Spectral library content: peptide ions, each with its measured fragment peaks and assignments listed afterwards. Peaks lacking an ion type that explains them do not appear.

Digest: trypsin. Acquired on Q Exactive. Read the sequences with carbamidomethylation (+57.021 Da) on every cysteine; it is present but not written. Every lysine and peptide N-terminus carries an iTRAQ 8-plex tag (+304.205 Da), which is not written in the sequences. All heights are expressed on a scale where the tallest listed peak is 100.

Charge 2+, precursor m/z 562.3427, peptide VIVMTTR
158.092 19 y1-17
175.119 100 y1
213.159 18 internal-IV
259.138 13 y2-17
276.166 10 y2
305.210 39 tag ion
360.189 11 y3-17
376.283 11 a1
404.277 89 b1
508.254 18 y4
517.360 41 b2
607.321 45 y5
616.427 29 b3
720.403 88 y6
Reliability: fairly high

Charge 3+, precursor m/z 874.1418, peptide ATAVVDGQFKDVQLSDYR
136.076 7 imm Y
155.082 2 internal-TA-18
158.092 3 y1-17
173.092 2 internal-TA
175.119 16 y1
305.209 9 tag ion
321.155 5 y2-17
338.182 100 y2
376.246 31 b1
453.206 3 y3
459.283 5 b2-18
477.292 7 b2
523.214 2 y4-17
530.318 2 b3-18
540.242 6 y4
548.331 20 b3
647.397 18 b4
653.324 7 y5
746.468 8 b5
781.376 9 y6
861.492 17 b6
868.476 2 p-17^3
870.987 6 b11^2
880.457 33 y7
995.474 11 y8
1046.572 5 b8
1142.112 5 b16^2
Reliability: high